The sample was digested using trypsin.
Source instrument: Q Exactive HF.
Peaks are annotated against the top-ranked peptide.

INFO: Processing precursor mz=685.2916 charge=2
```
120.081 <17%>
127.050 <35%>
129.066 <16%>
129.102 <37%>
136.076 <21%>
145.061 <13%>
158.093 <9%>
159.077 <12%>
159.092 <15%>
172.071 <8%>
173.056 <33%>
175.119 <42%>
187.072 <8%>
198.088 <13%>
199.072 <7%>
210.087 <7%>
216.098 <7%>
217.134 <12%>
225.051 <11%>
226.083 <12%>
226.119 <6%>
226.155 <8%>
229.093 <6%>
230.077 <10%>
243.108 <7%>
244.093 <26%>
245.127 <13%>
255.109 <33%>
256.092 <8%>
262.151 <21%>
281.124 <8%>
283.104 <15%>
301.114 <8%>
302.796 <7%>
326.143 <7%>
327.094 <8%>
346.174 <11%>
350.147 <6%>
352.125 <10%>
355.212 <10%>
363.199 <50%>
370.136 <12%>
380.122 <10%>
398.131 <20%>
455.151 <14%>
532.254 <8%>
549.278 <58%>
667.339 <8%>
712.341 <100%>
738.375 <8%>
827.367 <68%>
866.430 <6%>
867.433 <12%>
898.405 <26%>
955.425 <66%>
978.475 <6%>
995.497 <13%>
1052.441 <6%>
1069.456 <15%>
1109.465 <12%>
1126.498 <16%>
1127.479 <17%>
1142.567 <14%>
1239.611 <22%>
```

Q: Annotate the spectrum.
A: 129.066 is AG internal, 136.076 is imm. Y, 145.061 is a(2), 158.093 is y(1)-NH3, 159.077 is DA-CO internal, 159.092 is imm. W, 172.071 is GN internal, 173.056 is b(2), 175.119 is y(1), 187.072 is DA internal, 216.098 is a(3), 226.083 is b(3)-H2O, 229.093 is GNG internal, 243.108 is AGN internal, 244.093 is b(3), 245.127 is y(2)-NH3, 262.151 is y(2), 283.104 is b(4)-H2O, 301.114 is b(4), 346.174 is y(3)-NH3, 363.199 is y(3), 398.131 is b(5)-NH3, 455.151 is b(6)-NH3, 532.254 is y(4)-NH3, 549.278 is y(4), 712.341 is y(5), 827.367 is y(6), 898.405 is y(7), 955.425 is y(8), 1052.441 is y(9)-NH3, 1109.465 is y(10)-NH3, 1126.498 is y(10)

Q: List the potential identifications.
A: GDAGNGADYWTSR [very strong]

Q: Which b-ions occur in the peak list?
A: b2, b3 and b4.

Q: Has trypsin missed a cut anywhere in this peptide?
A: Count: 0.

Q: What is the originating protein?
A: N-acetylglucosaminylphosphatidylinositol deacetylase (IFM53868_01460, A0ABQ1A6X5, Aspergillus udagawae), residues 56 to 68; it is shared, with other genes numbering 2.